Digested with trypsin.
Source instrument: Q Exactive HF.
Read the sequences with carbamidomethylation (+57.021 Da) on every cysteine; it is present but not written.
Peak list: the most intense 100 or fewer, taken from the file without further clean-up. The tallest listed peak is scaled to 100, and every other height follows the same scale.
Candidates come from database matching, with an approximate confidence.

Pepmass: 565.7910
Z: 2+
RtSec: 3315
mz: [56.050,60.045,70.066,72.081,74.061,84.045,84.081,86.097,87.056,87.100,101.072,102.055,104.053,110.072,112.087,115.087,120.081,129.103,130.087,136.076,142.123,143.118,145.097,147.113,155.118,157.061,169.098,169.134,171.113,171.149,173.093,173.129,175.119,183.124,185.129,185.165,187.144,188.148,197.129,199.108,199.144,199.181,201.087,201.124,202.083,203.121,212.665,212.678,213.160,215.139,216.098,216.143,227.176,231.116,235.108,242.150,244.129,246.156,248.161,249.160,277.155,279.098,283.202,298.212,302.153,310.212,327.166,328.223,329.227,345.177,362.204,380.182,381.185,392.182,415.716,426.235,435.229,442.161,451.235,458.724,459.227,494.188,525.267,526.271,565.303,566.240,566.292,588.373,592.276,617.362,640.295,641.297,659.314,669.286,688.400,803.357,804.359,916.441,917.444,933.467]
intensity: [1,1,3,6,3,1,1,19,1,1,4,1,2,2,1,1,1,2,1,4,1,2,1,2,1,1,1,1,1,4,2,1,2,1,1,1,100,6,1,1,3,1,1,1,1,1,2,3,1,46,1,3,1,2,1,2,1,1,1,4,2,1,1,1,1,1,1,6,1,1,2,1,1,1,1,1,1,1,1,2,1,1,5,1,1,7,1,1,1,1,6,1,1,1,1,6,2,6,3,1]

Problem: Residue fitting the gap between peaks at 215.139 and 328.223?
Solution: Spacing 113.084 -> leucine or isoleucine (L/I), residue mass 113.084.

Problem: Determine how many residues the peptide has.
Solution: A total of 9 residues.

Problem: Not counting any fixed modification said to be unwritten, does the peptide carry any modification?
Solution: The answer is no.

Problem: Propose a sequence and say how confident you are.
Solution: TILYDYNTK, probability 99%

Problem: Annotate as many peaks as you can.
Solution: 147.113: y1 +K, 248.161: y2 +T, 362.204: y3 +N, 525.267: y4 +Y, 640.295: y5 +D, 803.357: y6 +Y, 916.441: y7 +L, 458.724: y7++, 215.139: b2 +TI, 328.223: b3 +L, 129.103: y1-H2O, 130.087: y1-NH3, 345.177: y3-NH3, 197.129: b2-H2O, 310.212: b3-H2O, 74.061: a1, 187.144: a2, 199.181: internal-IL-CO, 216.098: internal-NT, 227.176: internal-IL, 249.160: internal-LY-CO, 277.155: internal-LY, 279.098: internal-YD, 392.182: internal-LYD, 442.161: internal-YDY, 494.188: internal-DYNT, 84.081: imm K-NH3, 86.097: imm L/I, 87.056: imm N, 136.076: imm Y, 87.100: imm L/I iso1, 188.148: a2 iso1, 216.143: b2 iso1, 329.227: b3 iso1, 459.227: y7++ iso1, 526.271: y4 iso1, 641.297: y5 iso1, 804.359: y6 iso1, 917.444: y7 iso1

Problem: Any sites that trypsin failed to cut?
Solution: Missed cleavages: none.

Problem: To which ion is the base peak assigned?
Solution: m/z 187.144 corresponds to a2, i.e. the first 2 residues (TI), charge 1+, minus CO.

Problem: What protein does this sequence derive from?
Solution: Glyoxal oxidase (CNAG_02030, J9VVQ4), residues 274 to 282.